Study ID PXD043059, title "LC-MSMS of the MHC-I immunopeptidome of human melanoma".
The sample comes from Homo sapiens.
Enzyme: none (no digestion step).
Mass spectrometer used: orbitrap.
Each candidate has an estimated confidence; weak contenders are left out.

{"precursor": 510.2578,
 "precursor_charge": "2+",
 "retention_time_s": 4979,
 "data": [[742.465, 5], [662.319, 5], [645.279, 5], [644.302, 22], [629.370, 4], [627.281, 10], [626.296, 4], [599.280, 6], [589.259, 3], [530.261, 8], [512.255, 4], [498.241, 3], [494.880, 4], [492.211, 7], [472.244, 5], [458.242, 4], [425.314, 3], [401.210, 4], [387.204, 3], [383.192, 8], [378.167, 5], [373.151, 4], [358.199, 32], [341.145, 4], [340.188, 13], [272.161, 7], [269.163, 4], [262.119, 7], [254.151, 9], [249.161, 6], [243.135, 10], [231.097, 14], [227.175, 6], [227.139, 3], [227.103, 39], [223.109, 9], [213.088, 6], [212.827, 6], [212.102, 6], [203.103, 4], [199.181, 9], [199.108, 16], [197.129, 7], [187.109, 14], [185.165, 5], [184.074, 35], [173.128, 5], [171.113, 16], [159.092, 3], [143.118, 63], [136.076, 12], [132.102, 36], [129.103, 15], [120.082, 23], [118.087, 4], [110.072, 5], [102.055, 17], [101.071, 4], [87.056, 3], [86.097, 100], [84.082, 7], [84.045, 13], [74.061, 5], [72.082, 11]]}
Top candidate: GLTEFNPEI 0.99
Elemental formula: C46H70N10O16 | Monoisotopic mass: 1018.4971 Da | Error: +3.8 ppm | Explained intensity: 69% | Protein: RCC1-like G exchanging factor-like protein (RCC1L, Q96I51) | Protein positions: 386-394 | Organism: Homo sapiens | Observed mass: 1018.501 Da
Identified fragments: 74.061 T immonium | 84.045 E-H2O immonium | 86.097 L/I immonium | 87.056 N immonium | 102.055 E immonium | 120.082 F immonium | 132.102 y1 | 143.118 a2 | 171.113 b2 | 199.108 internal-PE-CO | 203.103 internal-TE-CO | 212.102 internal-NP | 213.088 internal-TE-H2O | 227.103 internal-PE | 231.097 internal-TE | 243.135 y2-H2O | 254.151 b3-H2O | 262.119 internal-FN | 272.161 b3 | 340.188 y3-H2O | 341.145 internal-NPE | 358.199 y3 | 378.167 internal-TEF | 383.192 b4-H2O | 401.210 b4 | 472.244 y4 | 492.211 internal-TEFN | 530.261 b5-H2O | 644.302 b6-H2O | 645.279 b6-NH3 | 662.319 b6